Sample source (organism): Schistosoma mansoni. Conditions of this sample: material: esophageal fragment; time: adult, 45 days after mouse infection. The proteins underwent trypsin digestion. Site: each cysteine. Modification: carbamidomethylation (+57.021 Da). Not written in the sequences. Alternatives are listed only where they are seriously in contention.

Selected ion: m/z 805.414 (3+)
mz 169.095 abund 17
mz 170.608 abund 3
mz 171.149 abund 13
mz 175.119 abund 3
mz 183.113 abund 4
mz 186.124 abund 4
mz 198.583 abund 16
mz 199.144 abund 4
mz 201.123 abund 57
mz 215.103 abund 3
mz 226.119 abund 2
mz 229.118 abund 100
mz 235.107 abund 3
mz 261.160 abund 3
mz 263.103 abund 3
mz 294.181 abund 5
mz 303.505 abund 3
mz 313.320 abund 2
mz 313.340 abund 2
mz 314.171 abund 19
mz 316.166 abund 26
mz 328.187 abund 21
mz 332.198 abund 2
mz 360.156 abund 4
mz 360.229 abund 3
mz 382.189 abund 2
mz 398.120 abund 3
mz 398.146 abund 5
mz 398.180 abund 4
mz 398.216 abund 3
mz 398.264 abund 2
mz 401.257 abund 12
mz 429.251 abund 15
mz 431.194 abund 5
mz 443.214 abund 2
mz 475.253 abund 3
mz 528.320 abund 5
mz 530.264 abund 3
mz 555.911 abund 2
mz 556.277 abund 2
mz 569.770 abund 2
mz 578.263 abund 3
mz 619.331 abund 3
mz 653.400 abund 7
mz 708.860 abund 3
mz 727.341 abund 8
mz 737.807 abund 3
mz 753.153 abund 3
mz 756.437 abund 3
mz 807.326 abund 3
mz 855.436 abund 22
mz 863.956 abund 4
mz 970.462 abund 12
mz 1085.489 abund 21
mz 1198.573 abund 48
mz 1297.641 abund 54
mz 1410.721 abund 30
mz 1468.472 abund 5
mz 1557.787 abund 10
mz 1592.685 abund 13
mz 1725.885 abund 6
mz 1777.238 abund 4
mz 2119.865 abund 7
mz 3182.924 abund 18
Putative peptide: VEVVDFPAFIVIDDKGNDFFK
ID confidence: almost certain
Runners-up: none close
Modified residues: none; Formula: C115H168N24O33; Calculated mass: 2413.2206 Da; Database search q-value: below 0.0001; Observed mass: 2413.220 Da
Fragment assignments:
mz 169.095 abund 17 <?>
mz 170.608 abund 3 <?>
mz 171.149 abund 13 <internal VV-CO>
mz 175.119 abund 3 <?>
mz 183.113 abund 4 <?>
mz 186.124 abund 4 <internal KG>
mz 198.583 abund 16 <?>
mz 199.144 abund 4 <internal VV>
mz 201.123 abund 57 <a2>
mz 215.103 abund 3 <internal VD>
mz 226.119 abund 2 <?>
mz 229.118 abund 100 <b2>
mz 235.107 abund 3 <internal DF-CO>
mz 261.160 abund 3 <internal FI>
mz 263.103 abund 3 <internal DF>
mz 294.181 abund 5 <y2>
mz 303.505 abund 3 <?>
mz 313.320 abund 2 <?>
mz 313.340 abund 2 <?>
mz 314.171 abund 19 <internal VVD>
mz 316.166 abund 26 <internal FPA>
mz 328.187 abund 21 <b3>
mz 332.198 abund 2 <internal AFI>
mz 360.156 abund 4 <internal DFP>
mz 360.229 abund 3 <internal FIV>
mz 382.189 abund 2 <?>
mz 398.120 abund 3 <?>
mz 398.146 abund 5 <?>
mz 398.180 abund 4 <?>
mz 398.216 abund 3 <?>
mz 398.264 abund 2 <?>
mz 401.257 abund 12 <?>
mz 429.251 abund 15 <internal PAFI>
mz 431.194 abund 5 <internal DFPA>
mz 443.214 abund 2 <internal EVVD>
mz 475.253 abund 3 <?>
mz 528.320 abund 5 <internal PAFIV>
mz 530.264 abund 3 <?>
mz 555.911 abund 2 <?>
mz 556.277 abund 2 <y4>
mz 569.770 abund 2 <?>
mz 578.263 abund 3 <?>
mz 619.331 abund 3 <?>
mz 653.400 abund 7 <?>
mz 708.860 abund 3 <?>
mz 727.341 abund 8 <y6>
mz 737.807 abund 3 <?>
mz 753.153 abund 3 <?>
mz 756.437 abund 3 <?>
mz 807.326 abund 3 <?>
mz 855.436 abund 22 <y7>
mz 863.956 abund 4 <b16-H2O++>
mz 970.462 abund 12 <y8>
mz 1085.489 abund 21 <y9>
mz 1198.573 abund 48 <y10>
mz 1297.641 abund 54 <y11>
mz 1410.721 abund 30 <y12>
mz 1468.472 abund 5 <?>
mz 1557.787 abund 10 <y13>
mz 1592.685 abund 13 <?>
mz 1725.885 abund 6 <y15>
mz 1777.238 abund 4 <?>
mz 2119.865 abund 7 <?>
mz 3182.924 abund 18 <?>